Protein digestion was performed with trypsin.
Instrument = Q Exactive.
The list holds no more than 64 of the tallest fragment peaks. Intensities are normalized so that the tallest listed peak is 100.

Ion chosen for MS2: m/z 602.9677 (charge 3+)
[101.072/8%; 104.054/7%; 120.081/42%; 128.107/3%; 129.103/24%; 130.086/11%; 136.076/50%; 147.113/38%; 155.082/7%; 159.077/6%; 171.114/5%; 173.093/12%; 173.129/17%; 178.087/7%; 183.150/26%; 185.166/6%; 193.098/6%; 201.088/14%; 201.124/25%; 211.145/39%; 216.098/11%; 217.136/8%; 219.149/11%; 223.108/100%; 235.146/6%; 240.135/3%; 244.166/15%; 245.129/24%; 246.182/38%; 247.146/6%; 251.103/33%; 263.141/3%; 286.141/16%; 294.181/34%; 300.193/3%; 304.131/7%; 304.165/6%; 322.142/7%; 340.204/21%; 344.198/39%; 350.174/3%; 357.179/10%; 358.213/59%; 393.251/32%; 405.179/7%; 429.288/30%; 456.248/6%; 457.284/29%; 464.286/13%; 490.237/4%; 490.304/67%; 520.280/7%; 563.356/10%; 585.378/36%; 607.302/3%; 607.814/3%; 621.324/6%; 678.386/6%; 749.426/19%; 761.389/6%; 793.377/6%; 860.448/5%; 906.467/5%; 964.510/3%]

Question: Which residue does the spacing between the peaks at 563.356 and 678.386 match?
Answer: The two peaks differ by 115.030; this matches aspartate (D), residue mass 115.027.

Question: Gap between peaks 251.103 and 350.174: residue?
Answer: The gap is 99.071, which matches valine (V), residue mass 99.068.

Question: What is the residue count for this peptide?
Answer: Its length is 17 residues.

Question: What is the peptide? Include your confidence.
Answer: SYVTGYTASQADVAVFK
Est. probability: 0.99

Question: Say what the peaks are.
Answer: 147.113 y1; 294.181 y2; 393.251 y3; 464.286 y4; 563.356 y5; 678.386 y6; 749.426 y7; 964.510 y9; 251.103 b2; 350.174 b3; 129.103 y1-H2O; 130.086 y1-NH3; 490.237 b5-H2O; 223.108 a2; 286.141 int(ADV); 304.131 int(TGY-H2O); 322.142 int(TGY); 357.179 int(ADVA); 101.072 imm(Q); 120.081 imm(F); 136.076 imm(Y)

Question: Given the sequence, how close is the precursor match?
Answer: theoretical_mz=602.9685; error=-1.3 ppm.

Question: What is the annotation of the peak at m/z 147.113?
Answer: m/z 147.113 is y1: the last residue (K), charge 1+.

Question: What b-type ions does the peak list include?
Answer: b2 and b3.